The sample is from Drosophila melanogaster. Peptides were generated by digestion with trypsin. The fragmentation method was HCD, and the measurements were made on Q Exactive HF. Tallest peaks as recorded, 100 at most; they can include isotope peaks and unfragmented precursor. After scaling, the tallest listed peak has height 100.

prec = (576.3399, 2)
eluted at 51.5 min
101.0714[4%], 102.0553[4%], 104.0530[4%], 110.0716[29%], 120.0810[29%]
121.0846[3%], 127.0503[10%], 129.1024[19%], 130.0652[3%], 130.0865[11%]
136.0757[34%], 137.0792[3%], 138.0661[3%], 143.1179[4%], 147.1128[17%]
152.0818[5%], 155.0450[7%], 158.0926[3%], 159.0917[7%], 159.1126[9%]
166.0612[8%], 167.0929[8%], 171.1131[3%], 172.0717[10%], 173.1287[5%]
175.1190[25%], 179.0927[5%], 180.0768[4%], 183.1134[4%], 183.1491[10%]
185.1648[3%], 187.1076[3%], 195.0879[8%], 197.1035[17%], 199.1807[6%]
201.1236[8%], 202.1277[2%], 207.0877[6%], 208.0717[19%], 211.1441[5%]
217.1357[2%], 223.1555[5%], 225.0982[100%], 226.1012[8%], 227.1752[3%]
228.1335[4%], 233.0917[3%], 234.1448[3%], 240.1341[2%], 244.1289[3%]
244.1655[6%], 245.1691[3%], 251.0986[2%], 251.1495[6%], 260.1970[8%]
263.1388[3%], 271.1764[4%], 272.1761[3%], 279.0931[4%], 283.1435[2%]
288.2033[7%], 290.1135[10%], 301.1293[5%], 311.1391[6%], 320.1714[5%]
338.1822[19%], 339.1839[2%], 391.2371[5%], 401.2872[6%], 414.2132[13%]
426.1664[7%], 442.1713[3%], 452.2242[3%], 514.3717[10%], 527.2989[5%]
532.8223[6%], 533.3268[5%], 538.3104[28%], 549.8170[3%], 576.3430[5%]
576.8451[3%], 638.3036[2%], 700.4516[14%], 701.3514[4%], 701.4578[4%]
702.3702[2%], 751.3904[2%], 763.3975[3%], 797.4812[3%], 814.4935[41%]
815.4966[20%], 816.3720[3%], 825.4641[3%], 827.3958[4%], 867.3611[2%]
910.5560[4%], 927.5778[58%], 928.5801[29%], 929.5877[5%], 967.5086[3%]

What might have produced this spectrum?
1. SHLNWLIIR (very high, 99%)

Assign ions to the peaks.
  175.12 y1+
  288.20 y2+
  401.29 y3+
  514.37 y4+
  700.45 y5+
  814.49 y6+
  927.58 y7+
  532.82 y8++
  225.10 b2+
  338.18 b3+
  452.22 b4+
  638.30 b5+
  751.39 b6+
  158.09 y1-NH3+
  271.18 y2-NH3+
  910.56 y7-NH3+
  207.09 b2-H2O+
  320.17 b3-H2O+
  311.14 b5-NH3++
  197.10 a2+
  199.18 int. LI-CO
  223.16 int. HL-CO
  227.18 int. LI
  228.13 int. LN
  251.15 int. HL
  301.13 int. NW
  414.21 int. LNW
  527.30 int. LNWL
  110.07 imm(H)
  159.09 imm(W)
  226.10 b2+ 13C
  339.18 b3+ 13C
  533.33 y8++ 13C
  701.46 y5+ 13C
  815.50 y6+ 13C
  928.58 y7+ 13C
  929.59 y7+ 13C2

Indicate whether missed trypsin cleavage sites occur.
None were missed.